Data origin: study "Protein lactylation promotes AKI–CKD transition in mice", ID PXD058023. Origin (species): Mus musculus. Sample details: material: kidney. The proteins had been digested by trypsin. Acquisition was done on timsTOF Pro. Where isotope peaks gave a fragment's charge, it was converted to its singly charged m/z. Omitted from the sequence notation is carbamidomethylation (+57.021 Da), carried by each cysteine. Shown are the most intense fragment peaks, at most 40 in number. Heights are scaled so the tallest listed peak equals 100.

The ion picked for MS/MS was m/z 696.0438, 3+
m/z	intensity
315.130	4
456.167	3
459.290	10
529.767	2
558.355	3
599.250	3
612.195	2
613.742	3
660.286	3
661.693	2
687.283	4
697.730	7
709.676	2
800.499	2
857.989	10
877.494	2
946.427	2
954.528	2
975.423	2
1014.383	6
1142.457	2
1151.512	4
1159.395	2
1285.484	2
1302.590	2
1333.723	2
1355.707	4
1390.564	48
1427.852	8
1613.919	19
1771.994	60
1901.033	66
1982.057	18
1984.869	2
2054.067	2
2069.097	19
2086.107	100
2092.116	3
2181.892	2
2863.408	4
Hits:
1. NAEGTWSVEK[hydroxyisobutyryl]VIQVPSKK [0.35]
Fragment matches: [(315.130, "b3"), (456.167, "b5-NH3"), (459.290, "y4"), (558.355, "y5"), (857.989, "y14++"), (877.494, "y15-H2O++"), (1427.852, "y12"), (1613.919, "y13"), (1771.994, "y15"), (1901.033, "y16"), (2086.107, "parent")]